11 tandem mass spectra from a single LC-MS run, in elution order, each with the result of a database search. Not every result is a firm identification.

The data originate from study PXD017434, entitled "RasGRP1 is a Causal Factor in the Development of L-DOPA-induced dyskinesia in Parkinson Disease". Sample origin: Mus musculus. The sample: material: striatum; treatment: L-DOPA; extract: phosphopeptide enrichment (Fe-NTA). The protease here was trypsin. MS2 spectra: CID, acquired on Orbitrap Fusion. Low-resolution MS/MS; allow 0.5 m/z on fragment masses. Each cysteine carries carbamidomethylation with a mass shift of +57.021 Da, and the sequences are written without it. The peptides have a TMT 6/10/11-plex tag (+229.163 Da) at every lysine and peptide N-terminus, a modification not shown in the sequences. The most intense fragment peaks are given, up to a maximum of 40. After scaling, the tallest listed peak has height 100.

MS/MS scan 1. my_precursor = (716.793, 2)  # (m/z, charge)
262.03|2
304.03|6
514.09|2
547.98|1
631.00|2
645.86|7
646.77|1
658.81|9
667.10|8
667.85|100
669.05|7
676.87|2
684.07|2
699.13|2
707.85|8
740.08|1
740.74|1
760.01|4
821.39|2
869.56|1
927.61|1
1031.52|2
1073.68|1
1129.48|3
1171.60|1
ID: NTS(+79.97)ASDEDER (low, 55%); else NT(+79.97)SASDEDER (very low, 25%); else NTSAS(+79.97)DEDER (very low, 5%)
Peak annotations, assuming the first:
- y2, 304.03
- prec-H3PO4^2, 667.85
- prec-H2O^2, 707.85
- b8-H3PO4, 1031.52
- b8, 1129.48

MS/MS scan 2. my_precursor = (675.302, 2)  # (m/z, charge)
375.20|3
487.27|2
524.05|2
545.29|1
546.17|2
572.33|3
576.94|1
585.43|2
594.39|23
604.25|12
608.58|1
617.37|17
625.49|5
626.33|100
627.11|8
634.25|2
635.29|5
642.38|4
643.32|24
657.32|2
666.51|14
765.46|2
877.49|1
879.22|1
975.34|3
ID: STS(+79.97)M(+15.99)QDTVR (low, 40%); else S(+79.97)TSM(+15.99)QDTVR (very low, 35%); else ST(+79.97)SM(+15.99)QDTVR (very low, 15%)
Peak annotations, assuming the first:
- y3, 375.20
- b3-H3PO4, 487.27
- prec-H3PO4^2, 626.33
- b4-H3PO4, 634.25
- prec-H2O^2, 666.51
- y6, 765.46
- b6-H3PO4, 877.49
- b6, 975.34

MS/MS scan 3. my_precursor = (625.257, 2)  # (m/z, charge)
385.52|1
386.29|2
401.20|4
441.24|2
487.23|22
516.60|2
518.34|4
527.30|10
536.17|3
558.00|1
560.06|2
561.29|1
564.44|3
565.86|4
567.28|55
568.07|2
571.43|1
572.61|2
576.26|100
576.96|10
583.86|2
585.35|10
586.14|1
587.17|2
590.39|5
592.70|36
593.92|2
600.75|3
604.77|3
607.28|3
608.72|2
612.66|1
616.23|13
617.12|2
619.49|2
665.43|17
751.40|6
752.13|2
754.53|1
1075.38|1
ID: S(+79.97)STPS(+79.97)PER (low, 40%); else SST(+79.97)PS(+79.97)PER (very low, 30%); else SS(+79.97)TPS(+79.97)PER (very low, 25%)
Peak annotations, assuming the first:
- b2-H3PO4, 386.29
- y3, 401.20
- b3-H3PO4, 487.23
- y5-H3PO4 or b3-H2O, 567.28
- prec-H3PO4^2, 576.26
- b3, 585.35
- prec-H2O^2, 616.23
- y5, 665.43
- b5-H3PO4, 751.40

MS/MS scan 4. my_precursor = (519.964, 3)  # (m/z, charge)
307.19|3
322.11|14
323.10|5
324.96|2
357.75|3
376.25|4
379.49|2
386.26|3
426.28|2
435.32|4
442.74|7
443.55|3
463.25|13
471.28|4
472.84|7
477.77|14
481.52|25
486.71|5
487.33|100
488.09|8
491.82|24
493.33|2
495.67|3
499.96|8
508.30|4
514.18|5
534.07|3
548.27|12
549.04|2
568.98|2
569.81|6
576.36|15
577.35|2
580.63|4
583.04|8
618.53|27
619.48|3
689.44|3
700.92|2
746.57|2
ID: RGTS(+79.97)TGIISK (moderate, 65%); else RGT(+79.97)STGIISK (very low, 30%); else RGTST(+79.97)GIISK (very low, 5%)
Peak annotations, assuming the first:
- b4-H3PO4^2, 307.19
- b5-H3PO4^2, 357.75
- y1, 376.25
- b6^2, 435.32
- b7-H3PO4^2, 442.74
- y2, 463.25
- prec-H3PO4^3, 487.33
- b7^2, 491.82
- b8^2, 548.27
- y3, 576.36
- y3 M+1, 577.35
- b9-H2O^2, 583.04
- y4, 689.44
- y5, 746.57

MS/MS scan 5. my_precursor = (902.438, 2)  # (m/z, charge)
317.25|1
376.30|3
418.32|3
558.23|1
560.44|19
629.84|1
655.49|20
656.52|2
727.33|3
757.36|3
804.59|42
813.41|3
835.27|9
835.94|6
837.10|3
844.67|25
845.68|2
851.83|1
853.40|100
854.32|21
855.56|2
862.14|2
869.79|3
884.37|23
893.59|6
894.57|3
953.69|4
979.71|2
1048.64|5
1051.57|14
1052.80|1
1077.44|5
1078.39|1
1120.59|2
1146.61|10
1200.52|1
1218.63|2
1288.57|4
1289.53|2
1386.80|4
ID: STPAS(+79.97)PVQS(+79.97)PSK (very high, 99%)
Formula: C66[13C]8H126N16[15N]2O29P2 | Calculated monoisotopic mass: 1802.8622 Da | Share of listed intensity explained: 58% | Bond coverage: 7 of 11 | Order not shown by the fragments: P3-A4, P6-Q8, P10-S11
Peak annotations:
- b1, 317.25
- y1, 376.30
- b2, 418.32
- y3, 560.44
- b5-H3PO4, 655.49
- b5-H3PO4 M+1, 656.52
- y4, 727.33
- y5-H3PO4, 757.36
- prec-H3PO4^2, 853.40
- prec-H2O^2, 893.59
- y7-H3PO4, 953.69
- b8-H3PO4, 979.71
- y7, 1051.57
- b8, 1077.44
- b8 M+1, 1078.39
- y8-H3PO4, 1120.59
- b9-H3PO4, 1146.61
- y8-H2O, 1200.52
- y8, 1218.63
- y10-H3PO4, 1288.57
- y10, 1386.80

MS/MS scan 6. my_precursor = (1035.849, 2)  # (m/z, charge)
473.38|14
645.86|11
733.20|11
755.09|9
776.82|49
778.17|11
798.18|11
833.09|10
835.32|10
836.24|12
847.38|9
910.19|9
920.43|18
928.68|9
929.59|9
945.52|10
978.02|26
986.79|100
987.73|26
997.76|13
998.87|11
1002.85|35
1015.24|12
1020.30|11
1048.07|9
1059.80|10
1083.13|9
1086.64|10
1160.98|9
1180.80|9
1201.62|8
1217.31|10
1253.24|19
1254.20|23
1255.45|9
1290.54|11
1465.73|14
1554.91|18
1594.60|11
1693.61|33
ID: GGGS(+79.97)GGGDES(+79.97)EGEEVDED (low, 60%)
Peak annotations:
- b8-H2O, 836.24
- prec-H3PO4^2, 986.79
- y10, 1217.31
- b13, 1465.73
- b14, 1594.60
- b15, 1693.61

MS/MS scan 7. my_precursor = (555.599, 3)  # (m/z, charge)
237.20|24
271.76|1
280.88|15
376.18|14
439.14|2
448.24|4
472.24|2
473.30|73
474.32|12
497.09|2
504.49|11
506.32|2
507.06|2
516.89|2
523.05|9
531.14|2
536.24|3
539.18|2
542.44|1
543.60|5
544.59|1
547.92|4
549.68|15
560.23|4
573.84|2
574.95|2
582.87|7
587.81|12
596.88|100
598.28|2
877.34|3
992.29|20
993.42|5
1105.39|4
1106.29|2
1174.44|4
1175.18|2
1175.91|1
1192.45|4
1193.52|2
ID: SDSDY(+79.97)DLSPK (moderate, 70%); else SDS(+79.97)DYDLSPK (very low, 20%); else S(+79.97)DSDYDLSPK (very low, 10%)
Peak annotations, assuming the first:
- y2^2, 237.20
- y3^2, 280.88
- y1, 376.18
- y2, 473.30
- y2 M+1, 474.32
- prec-H2O^3, 549.68
- y3, 560.23
- b8-H2O^2, 587.81
- b8^2, 596.88
- b5, 877.34
- b6, 992.29
- b6 M+1, 993.42
- b7, 1105.39
- b7 M+1, 1106.29
- b8-H2O, 1174.44
- b8, 1192.45
- b8 M+1, 1193.52

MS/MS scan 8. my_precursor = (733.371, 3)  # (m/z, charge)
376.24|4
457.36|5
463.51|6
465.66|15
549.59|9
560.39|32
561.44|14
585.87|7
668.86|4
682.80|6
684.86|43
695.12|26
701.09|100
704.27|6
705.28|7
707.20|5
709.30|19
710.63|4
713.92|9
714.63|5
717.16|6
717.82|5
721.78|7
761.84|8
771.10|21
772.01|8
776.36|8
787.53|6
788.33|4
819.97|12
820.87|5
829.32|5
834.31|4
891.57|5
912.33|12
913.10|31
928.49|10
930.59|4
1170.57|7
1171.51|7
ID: TESVTSGPLS(+79.97)PEGSPSK (very high, 98%)
Formula: C85[13C]8H155N20[15N]2O36P | Calculated monoisotopic mass: 2197.0921 Da | Share of listed intensity explained: 53% | Bond coverage: 9 of 16 | Order not shown by the fragments: T1-S6, P8-L9, P11-E12
Peak annotations:
- y1, 376.24
- y2, 463.51
- y7^2, 465.66
- y8^2, 549.59
- y3, 560.39
- y3 M+1, 561.44
- b10-H3PO4^2, 585.87
- y11^2, 682.80
- prec-H3PO4^3, 701.09
- y5, 704.27
- b14-H3PO4^2, 771.10
- b13^2, 776.36
- b6, 834.31
- b7, 891.57
- b16^2 or y7-H2O, 912.33
- y7, 930.59
- b10-H3PO4, 1170.57
- b10-H3PO4 M+1, 1171.51

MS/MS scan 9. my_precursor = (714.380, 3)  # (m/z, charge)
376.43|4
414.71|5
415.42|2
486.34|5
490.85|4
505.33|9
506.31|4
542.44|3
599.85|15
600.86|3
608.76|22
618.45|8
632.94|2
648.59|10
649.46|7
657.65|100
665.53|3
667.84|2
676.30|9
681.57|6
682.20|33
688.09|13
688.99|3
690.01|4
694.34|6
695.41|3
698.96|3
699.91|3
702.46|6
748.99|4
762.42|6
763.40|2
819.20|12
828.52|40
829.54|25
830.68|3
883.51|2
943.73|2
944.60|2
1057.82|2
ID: SRS(+79.97)TTELNDPLIEK (very low, 30%); else SRSTT(+79.97)ELNDPLIEK (very low, 25%); else SRST(+79.97)TELNDPLIEK (very low, 20%); else S(+79.97)RSTTELNDPLIEK (very low, 20%)
Peak annotations, assuming the first:
- y1, 376.43
- b6^2, 486.34
- y2, 505.33
- y2 M+1, 506.31
- b3-H3PO4, 542.44
- b8^2, 599.85
- b9-H3PO4^2, 608.76
- y3, 618.45
- b9-H2O^2, 648.59
- b9^2, 657.65
- prec-H3PO4^3, 682.20
- b11^2, 762.42
- b12^2, 819.20
- y5, 828.52
- y5 M+1, 829.54
- b13^2, 883.51
- y6, 943.73
- y7, 1057.82

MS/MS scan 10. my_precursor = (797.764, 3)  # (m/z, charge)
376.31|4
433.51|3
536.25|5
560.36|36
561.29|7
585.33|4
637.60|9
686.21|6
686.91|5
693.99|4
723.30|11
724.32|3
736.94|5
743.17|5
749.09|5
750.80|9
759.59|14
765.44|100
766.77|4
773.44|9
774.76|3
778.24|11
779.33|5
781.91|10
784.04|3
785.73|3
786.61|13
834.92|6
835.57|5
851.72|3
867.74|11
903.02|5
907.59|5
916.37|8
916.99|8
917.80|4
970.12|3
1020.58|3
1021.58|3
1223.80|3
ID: NVSKS(+79.97)DSDLIAYPSK (low, 55%); else NVS(+79.97)KSDSDLIAYPSK (low, 40%); else NVSKSDS(+79.97)DLIAYPSK (very low, 5%)
Peak annotations, assuming the first:
- y1, 376.31
- b6-H3PO4^2, 536.25
- y3, 560.36
- y3 M+1, 561.29
- b6^2, 585.33
- b8-H3PO4^2, 637.60
- b9-H3PO4^2, 693.99
- y4, 723.30
- y4 M+1, 724.32
- b9^2, 743.17
- b10-H3PO4^2, 750.80
- prec-H3PO4^3, 765.44
- b11^2, 834.92
- b12-H3PO4^2, 867.74
- y6, 907.59
- y7, 1020.58

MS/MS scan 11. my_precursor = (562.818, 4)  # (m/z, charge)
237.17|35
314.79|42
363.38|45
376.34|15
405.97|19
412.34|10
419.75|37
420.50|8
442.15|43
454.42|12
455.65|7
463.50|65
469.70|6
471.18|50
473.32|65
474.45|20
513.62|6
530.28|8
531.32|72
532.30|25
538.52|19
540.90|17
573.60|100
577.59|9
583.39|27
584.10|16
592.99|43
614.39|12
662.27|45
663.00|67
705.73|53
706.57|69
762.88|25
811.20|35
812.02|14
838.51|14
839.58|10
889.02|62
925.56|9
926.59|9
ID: TSLPPISPGRYS(+79.97)PIPK (low, 60%); else TSLPPISPGRY(+79.97)SPIPK (very low, 30%)
Peak annotations, assuming the first:
- y2^2, 237.17
- y1, 376.34
- y9^3, 442.15
- y10^3, 471.18
- y2, 473.32
- y2 M+1, 474.45
- b3, 531.32
- b3 M+1, 532.30
- prec-H3PO4^4, 538.52
- y13^3, 573.60
- y9^2, 662.27
- y10^2, 705.73
- y11^2, 762.88
- y12^2, 811.20
- b6, 838.51
- b7, 925.56